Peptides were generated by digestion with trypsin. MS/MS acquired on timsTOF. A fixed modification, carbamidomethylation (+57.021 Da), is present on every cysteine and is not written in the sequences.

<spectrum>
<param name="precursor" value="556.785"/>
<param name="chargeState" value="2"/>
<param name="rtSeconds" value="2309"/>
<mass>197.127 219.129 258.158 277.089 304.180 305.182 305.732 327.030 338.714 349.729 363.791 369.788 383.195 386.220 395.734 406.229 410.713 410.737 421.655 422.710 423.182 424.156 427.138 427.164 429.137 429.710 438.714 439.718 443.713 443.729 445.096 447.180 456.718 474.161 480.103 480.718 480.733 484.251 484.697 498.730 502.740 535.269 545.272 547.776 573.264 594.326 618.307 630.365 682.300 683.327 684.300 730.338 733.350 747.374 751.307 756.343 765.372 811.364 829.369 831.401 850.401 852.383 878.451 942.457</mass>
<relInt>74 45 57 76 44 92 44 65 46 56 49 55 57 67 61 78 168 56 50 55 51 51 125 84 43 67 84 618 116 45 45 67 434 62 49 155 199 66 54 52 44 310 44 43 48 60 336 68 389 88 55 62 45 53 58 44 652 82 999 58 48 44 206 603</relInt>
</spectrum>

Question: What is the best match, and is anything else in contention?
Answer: GLIFM[+15.9949]ETSAK
Certainty: high

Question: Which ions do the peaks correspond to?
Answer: 305.182 y3; 406.229 y4; 535.269 y5; 547.776 p-H2O^2+; 618.307 y6-CH4SO; 682.300 y6; 765.372 y7-CH4SO; 811.364 y7-H2O; 829.369 y7; 942.457 y8

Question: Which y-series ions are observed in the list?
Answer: y3, y4, y5, y6, y7 and y8.

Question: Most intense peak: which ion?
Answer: What appears at m/z 829.369 is y7, namely the last 7 residues (FMETSAK), charge 1+.